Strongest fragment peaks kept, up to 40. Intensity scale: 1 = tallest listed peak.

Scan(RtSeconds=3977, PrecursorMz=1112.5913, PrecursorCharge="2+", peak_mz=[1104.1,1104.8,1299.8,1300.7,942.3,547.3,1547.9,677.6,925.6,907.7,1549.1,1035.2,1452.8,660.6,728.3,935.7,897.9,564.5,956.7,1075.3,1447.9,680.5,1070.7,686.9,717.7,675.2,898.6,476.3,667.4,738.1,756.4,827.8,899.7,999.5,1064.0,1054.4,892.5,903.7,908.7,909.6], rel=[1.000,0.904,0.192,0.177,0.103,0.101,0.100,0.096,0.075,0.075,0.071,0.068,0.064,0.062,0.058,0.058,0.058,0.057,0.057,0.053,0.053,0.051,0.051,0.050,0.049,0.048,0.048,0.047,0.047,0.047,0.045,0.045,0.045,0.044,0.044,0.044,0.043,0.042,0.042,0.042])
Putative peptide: QVQHAITFPEGLTSEQIVAR, 0.90
Chemical formula: C98H158N28O31
Monoisotopic mass: 2223.1648 Da
Error: +1.5 ppm
Explained intensity: 45%
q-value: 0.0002
Peaks accounted for:
y8 903.7
y12 1299.8
y14 1547.9
b5 564.5
b6 677.6
b8 925.6
b4-NH3 476.3
b5-NH3 547.3
b8-H2O 907.7
parent-H2O(2+) 1104.1
y12 13C 1300.7

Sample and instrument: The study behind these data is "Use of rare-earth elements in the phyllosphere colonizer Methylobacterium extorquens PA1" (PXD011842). The material is from Methylorubrum extorquens PA1. The proteins underwent trypsin digestion. The measurements used Orbitrap Fusion as the mass spectrometer and HCD for fragmentation. Fragment m/z values are accurate only to about 0.5.